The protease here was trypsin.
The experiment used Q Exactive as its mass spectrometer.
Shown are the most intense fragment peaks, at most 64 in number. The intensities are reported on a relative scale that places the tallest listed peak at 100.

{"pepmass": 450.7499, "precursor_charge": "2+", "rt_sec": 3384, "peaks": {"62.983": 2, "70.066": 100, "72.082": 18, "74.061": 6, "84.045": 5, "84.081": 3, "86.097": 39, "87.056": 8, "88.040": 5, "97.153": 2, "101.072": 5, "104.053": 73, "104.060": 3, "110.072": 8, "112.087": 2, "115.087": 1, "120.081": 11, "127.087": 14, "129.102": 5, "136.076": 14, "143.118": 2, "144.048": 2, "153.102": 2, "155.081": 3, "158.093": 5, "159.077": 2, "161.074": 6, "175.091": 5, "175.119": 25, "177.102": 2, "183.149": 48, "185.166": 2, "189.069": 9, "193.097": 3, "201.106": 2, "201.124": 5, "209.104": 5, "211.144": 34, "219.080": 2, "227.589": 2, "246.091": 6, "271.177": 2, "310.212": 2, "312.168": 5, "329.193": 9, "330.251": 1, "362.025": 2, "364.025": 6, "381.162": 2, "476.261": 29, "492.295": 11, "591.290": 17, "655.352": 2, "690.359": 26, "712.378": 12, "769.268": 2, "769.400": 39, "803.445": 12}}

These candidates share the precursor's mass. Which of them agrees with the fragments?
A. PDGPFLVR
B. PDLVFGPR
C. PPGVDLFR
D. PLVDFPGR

Best fit: D
Matched b and y ions per candidate: 2 for A, 4 for B, 2 for C and 8 for D.

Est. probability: 0.99
Annotated peaks: 70.066 imm(P), 72.082 imm(V), 86.097 imm(L/I), 88.040 imm(D), 112.087 imm(R-NH3), 120.081 imm(F), 127.087 int. PG-CO, 155.081 int. PG, 158.093 y(1)-NH3, 175.119 y(1), 183.149 a(2), 211.144 b(2), 310.212 b(3), 312.168 y(3)-NH3, 329.193 y(3), 476.261 y(4), 591.290 y(5), 690.359 y(6), 803.445 y(7)